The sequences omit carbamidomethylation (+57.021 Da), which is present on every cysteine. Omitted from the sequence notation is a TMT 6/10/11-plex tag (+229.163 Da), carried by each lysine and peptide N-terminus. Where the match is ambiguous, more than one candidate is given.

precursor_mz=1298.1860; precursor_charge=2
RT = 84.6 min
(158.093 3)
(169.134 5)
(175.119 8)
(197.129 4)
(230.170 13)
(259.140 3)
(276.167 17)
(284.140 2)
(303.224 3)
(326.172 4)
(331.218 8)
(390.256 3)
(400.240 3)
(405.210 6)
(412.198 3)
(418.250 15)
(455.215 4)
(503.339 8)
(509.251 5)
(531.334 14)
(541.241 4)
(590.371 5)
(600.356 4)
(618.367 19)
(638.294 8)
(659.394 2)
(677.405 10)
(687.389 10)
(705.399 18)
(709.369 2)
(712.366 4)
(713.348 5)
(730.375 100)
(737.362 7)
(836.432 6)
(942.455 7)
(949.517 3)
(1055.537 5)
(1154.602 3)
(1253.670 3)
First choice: TSLSSPPWQEVVLPDPVEETR
Confidence: almost certain, 99%
Calculated mass: 2594.3431 Da
Share of listed intensity explained: 96%
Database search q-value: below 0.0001
Peak assignments: 175.12 is y1, 276.17 is y2, 405.21 is y3, 730.38 is y6, 942.46 is y8, 1055.54 is y9, 1154.60 is y10, 1253.67 is y11, 331.22 is b1, 418.25 is b2, 531.33 is b3, 618.37 is b4, 705.40 is b5, 158.09 is y1-NH3, 259.14 is y2-NH3, 712.37 is y6-H2O, 713.35 is y6-NH3, 400.24 is b2-H2O, 600.36 is b4-H2O, 687.39 is b5-H2O, 303.22 is a1, 390.26 is a2, 503.34 is a3, 590.37 is a4, 677.41 is a5, 169.13 is internal-PV-CO, 197.13 is internal-PV, 284.14 is internal-PW, 326.17 is internal-LPD, 412.20 is internal-PWQ, 455.22 is internal-PVEE, 509.25 is internal-PPWQ, 541.24 is internal-PWQE, 638.29 is internal-PPWQE, 737.36 is internal-PPWQEV, 230.17 is tag ion

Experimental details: The sample derives from Mus musculus. Sample details: material: skeletal muscle. The sample was digested using trypsin. Instrument used: Q Exactive HF.